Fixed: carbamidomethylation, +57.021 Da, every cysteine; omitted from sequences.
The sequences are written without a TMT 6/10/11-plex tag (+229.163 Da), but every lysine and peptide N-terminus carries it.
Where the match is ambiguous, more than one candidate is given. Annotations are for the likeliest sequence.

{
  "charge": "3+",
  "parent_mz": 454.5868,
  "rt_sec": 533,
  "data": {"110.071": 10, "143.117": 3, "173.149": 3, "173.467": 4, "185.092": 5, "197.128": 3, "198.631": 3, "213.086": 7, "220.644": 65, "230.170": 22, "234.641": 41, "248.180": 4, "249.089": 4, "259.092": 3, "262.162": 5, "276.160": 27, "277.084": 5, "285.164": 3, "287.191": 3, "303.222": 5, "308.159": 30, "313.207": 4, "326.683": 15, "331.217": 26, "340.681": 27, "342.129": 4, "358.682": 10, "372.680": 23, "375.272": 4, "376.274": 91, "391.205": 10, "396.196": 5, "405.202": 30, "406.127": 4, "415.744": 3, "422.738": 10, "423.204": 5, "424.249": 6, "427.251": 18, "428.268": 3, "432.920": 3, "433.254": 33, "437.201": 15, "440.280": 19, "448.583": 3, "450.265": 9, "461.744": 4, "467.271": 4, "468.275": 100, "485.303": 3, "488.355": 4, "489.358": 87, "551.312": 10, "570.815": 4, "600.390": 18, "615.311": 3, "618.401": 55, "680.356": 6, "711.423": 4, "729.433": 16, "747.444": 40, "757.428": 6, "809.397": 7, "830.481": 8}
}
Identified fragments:
110.071 → imm(H)
230.170 → whole tag
234.641 → b2++
249.089 → int M(ox)E-CO
259.092 → int EE
277.084 → int M(ox)E
303.222 → a1+
308.159 → b3++
331.217 → b1+
372.680 → b4++
376.274 → y1+
406.127 → int M(ox)EE
433.254 → precursor-CH4SO+++
437.201 → b5++
440.280 → a2+
448.583 → precursor-H2O+++
450.265 → b2-H2O+
468.275 → b2+
489.358 → y2+
551.312 → b3-CH4SO+
600.390 → y3-H2O+
615.311 → b3+
618.401 → y3+
680.356 → b4-CH4SO+
729.433 → y4-H2O+
747.444 → y4+
809.397 → b5-CH4SO+
830.481 → y5-CH4SO+
Leading candidate: THM(ox)EELK, 99%
Backbone bonds with an ion: 6 of 6; From protein: Septin-like protein (CTHT_0032480, G0S572); Location: 454-460; Species: Chaetomium thermophilum; Precursor neutral mass: 1360.739 Da; Order taken from the database: none

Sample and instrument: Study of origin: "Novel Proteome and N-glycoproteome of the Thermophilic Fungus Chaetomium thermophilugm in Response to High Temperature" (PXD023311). Sample species: Thermochaetoides thermophila. Recorded for this sample: strain: CGMCC 3.17990; material: mycelium; medium: CCM medium; time: 3 days growth; temperature: 30, 50 and 55 °C mixed in one TMT set; fraction: 6. Enzyme used for proteolysis: trypsin. Note that the data were acquired on Q Exactive Plus with HCD fragmentation.